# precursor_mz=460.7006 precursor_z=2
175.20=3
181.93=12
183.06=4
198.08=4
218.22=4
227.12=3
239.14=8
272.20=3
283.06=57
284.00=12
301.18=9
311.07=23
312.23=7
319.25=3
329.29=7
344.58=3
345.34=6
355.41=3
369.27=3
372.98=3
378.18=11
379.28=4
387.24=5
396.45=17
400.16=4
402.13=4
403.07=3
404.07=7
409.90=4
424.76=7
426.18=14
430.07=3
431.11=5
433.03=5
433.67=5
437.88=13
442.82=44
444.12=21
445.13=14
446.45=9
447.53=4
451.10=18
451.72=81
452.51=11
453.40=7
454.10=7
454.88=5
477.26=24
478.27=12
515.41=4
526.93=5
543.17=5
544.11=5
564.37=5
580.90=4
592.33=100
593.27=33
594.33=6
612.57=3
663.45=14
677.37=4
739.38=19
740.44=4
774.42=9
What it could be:
- C[+57.0215]APDVC[+57.0215]AK - 0.95
Elemental formula: C36H61N11O13S2 | Precursor error: -2.7 ppm | Intensity explained: 45%
Peak annotations: 218.22: y(2), 239.14: y(4)^2, 301.18: a(3), 311.07: b(3)-H2O, 378.18: y(3), 379.28: y(3) iso1, 426.18: b(4)-H2O, 444.12: b(4), 451.72: parent-H2O^2, 477.26: y(4), 543.17: b(5), 592.33: y(5), 593.27: y(5) iso1, 774.42: b(7)

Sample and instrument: The biological material was derived from Mus musculus. Experimental condition: material: forebrain plasma membrane. Instrument for these spectra: LTQ Orbitrap Velos. The fragment scans are low resolution (about ±0.5 m/z).